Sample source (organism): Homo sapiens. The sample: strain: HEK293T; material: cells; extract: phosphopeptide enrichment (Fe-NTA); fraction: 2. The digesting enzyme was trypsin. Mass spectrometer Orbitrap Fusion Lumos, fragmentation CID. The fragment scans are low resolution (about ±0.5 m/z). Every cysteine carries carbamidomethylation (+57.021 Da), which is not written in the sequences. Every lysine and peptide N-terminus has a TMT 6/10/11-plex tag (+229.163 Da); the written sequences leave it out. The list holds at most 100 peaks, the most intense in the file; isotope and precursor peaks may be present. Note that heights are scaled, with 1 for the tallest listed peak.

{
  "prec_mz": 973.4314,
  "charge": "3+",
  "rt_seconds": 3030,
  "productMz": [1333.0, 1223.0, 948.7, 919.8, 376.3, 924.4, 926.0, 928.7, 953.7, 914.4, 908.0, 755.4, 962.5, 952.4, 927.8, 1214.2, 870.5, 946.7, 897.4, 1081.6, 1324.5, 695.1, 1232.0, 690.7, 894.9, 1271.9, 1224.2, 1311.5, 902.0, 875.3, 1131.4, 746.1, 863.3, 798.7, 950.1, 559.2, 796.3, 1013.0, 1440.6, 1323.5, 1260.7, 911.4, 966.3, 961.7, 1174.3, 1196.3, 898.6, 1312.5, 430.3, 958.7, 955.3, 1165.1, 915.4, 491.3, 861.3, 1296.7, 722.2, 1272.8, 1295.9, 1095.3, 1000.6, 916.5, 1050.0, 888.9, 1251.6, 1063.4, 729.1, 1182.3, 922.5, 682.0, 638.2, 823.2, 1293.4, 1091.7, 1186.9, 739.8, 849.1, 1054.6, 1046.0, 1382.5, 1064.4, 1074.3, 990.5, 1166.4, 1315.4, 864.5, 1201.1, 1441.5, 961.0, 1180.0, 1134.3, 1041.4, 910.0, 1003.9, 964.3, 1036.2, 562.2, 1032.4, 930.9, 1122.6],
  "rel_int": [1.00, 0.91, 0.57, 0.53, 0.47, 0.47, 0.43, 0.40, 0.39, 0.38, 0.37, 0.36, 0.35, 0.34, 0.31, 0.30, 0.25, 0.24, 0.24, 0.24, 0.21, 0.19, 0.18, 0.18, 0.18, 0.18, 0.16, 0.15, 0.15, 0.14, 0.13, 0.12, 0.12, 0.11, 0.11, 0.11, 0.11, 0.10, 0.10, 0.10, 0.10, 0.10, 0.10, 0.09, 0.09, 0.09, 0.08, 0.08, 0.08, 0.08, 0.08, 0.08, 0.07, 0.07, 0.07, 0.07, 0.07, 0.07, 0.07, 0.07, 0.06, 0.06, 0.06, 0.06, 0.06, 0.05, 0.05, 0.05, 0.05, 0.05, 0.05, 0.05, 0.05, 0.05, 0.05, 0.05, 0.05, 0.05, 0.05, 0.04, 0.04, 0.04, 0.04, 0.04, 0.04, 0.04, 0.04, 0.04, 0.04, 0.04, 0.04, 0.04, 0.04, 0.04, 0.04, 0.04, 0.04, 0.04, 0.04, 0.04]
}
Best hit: AEEYTEETEEREES[+79.9663]TTGFDK
Match confidence: 98%
Calculated monoisotopic mass: 2917.2796 Da | Error: -2.5 ppm | Intensity explained: 41% | Organism: Homo sapiens | Residues the ladder does not order: A1-E2, T8-E9, T16-G17
Fragment assignments:
376.3: y1
491.3: y2
638.2: y3
796.3: y5
897.4: y6
739.8: y10^2
919.8: y13^2
430.3: b2
559.2: b3
722.2: b4
823.2: b5
952.4: b6
1081.6: b7
1311.5: b9
1440.6: b10
798.7: b11^2
863.3: b12^2
927.8: b13^2
1214.2: b18^2
1271.9: b19^2
755.4: y11-98^2
870.5: y13-98^2
1050.0: y16-98^2
1196.3: y18-98^2
1260.7: y19-98^2
962.5: b14-98^2
1013.0: b15-98^2
1223.0: b19-98^2
898.6: y6 isotope
1312.5: b9 isotope
1441.5: b10 isotope